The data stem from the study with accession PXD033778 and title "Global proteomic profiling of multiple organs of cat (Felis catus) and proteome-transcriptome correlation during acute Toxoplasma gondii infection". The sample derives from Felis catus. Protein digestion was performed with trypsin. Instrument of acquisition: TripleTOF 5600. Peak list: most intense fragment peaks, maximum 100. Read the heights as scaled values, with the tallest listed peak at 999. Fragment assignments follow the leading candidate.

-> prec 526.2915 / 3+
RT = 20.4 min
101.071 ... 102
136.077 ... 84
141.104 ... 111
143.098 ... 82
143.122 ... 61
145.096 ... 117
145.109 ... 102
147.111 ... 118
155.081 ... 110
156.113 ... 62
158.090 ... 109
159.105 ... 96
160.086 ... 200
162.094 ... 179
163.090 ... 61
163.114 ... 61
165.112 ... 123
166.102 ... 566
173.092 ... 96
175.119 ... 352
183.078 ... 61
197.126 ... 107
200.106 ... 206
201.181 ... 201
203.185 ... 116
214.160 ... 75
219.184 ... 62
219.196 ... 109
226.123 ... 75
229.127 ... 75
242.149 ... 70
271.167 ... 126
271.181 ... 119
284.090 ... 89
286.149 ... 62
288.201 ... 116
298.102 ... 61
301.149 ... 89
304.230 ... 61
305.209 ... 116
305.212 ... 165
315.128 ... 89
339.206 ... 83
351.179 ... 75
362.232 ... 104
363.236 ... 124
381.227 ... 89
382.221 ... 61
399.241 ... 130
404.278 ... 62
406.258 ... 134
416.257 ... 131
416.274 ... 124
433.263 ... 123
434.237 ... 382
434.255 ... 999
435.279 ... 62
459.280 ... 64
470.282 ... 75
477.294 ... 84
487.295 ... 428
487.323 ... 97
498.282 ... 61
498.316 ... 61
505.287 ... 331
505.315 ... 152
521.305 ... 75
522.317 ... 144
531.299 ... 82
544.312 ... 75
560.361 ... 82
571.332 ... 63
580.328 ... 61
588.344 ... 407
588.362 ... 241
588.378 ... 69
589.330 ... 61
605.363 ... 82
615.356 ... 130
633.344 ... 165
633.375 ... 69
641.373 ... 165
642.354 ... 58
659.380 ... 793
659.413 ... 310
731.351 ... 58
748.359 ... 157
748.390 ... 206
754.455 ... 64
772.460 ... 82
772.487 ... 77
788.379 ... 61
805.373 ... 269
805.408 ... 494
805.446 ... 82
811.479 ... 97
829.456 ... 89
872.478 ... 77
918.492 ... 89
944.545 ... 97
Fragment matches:
101.071 immonium Q
145.096 int AT-CO
155.081 int AT-H2O
158.090 y1-NH3
173.092 int AT
175.119 y1
242.149 int QL
271.181 y2-NH3
288.201 y2
301.149 int TAQ
305.212 cleaved tag
315.128 int AQD
399.241 y3-NH3
406.258 a1
416.257 y3
434.255 b1
477.294 a2
487.295 y4
505.287 b2
588.344 y5
605.363 a3
633.344 b3
641.373 y6-H2O
642.354 y6-NH3
659.380 y6
731.351 b4-NH3
748.390 b4
754.455 y7-H2O
772.460 y7
788.379 b5-NH3
805.408 b5
811.479 y8-H2O
918.492 b6
Best hit: (itraq8)-EAQDGLATAQLR - 0.99
Modified residues: an iTRAQ 8-plex tag on the N-terminus; Formula: C59[13C]7H113N20[15N]O23; Calculated mass: 1575.8523 Da; Precursor error: +0.2 ppm; Share of listed intensity explained: 46%; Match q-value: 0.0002; Protein match: PTPRF interacting protein alpha 3 (PPFIA3, A0ABI7YA56); Protein positions: 48-59; Organism: Felis catus; Observed mass: 1575.853 Da